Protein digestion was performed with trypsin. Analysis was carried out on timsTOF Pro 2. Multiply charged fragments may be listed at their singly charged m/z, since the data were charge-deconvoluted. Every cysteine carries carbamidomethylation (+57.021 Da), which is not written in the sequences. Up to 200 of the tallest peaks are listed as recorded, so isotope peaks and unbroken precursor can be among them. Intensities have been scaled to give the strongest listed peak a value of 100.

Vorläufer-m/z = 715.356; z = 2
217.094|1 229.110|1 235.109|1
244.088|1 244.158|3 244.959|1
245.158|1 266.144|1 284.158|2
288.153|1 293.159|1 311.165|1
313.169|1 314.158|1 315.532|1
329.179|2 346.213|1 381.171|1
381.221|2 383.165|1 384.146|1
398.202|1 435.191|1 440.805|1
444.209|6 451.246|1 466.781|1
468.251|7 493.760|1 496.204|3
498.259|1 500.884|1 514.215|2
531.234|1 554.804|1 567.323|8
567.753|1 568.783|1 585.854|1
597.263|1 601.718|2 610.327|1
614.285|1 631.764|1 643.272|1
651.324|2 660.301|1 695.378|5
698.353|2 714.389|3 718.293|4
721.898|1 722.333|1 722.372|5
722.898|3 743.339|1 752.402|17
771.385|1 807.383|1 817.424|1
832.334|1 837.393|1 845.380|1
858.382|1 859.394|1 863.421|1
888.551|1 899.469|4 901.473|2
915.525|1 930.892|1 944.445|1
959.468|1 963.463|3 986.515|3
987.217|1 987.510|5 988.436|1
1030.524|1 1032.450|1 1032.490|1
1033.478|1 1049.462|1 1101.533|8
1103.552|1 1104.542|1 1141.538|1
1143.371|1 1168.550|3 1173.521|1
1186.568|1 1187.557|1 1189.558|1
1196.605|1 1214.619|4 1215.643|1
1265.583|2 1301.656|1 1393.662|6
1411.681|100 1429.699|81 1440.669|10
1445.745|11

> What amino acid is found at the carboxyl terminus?
The residue is lysine (K).

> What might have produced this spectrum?
QSIDSFGQVSHPK, very high, 99%

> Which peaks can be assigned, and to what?
381.221,y3
468.251,y4
567.323,y5
695.378,y6
752.402,y7
899.469,y8
986.515,y9
493.760,y9²⁺
1101.533,y10
1214.619,y11
1301.656,y12
651.324,y12²⁺
329.179,b3
444.209,b4
531.234,b5
1196.605,y11-H2O
311.165,b3-H2O
514.215,b5-NH3
660.301,b6-H2O
718.293,b7-NH3
845.380,b8-H2O
944.445,b9-H2O
1032.450,b10-NH3
1168.550,b11-H2O
1265.583,b12-H2O
1429.699,precursor

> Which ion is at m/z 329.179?
m/z 329.179 is identified as b3, representing the first 3 residues (QSI), charge 1+.

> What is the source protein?
Spermatogenesis-associated serine-rich protein 2 (Spats2, Q8K1N4), residues 363 to 375.

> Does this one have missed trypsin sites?
No.